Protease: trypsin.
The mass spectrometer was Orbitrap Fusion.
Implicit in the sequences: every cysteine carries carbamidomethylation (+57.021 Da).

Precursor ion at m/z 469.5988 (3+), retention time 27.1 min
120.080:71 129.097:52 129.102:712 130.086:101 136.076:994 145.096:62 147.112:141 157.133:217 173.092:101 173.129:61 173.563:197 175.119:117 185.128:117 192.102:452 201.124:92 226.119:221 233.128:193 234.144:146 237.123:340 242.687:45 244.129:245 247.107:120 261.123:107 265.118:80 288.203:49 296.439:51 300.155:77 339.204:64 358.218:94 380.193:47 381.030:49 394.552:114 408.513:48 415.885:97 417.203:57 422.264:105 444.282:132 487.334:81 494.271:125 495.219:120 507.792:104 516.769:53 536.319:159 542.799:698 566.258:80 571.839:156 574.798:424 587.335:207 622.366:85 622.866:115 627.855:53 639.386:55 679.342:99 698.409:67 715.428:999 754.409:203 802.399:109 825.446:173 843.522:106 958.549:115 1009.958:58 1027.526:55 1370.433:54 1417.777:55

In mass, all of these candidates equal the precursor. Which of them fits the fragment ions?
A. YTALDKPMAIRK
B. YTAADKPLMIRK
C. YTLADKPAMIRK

A - YTALDKPMAIRK. Looking at matched b and y ions, we get 11 for A, 5 for B and 9 for C.

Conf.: 99%
Matched peaks: 129.10: y1-H2O+ | 130.09: y1-NH3+ | 136.08: imm. Y | 147.11: y1+ | 237.12: a2+ | 247.11: b2-H2O+ | 265.12: b2+ | 300.16: ALD internal | 358.22: y6++ | 422.26: y7++ | 487.33: y4+ | 536.32: y9++ | 571.84: y10++ | 622.37: y11++ | 622.87: y11++ isotope | 715.43: y6+ | 843.52: y7+ | 958.55: y8+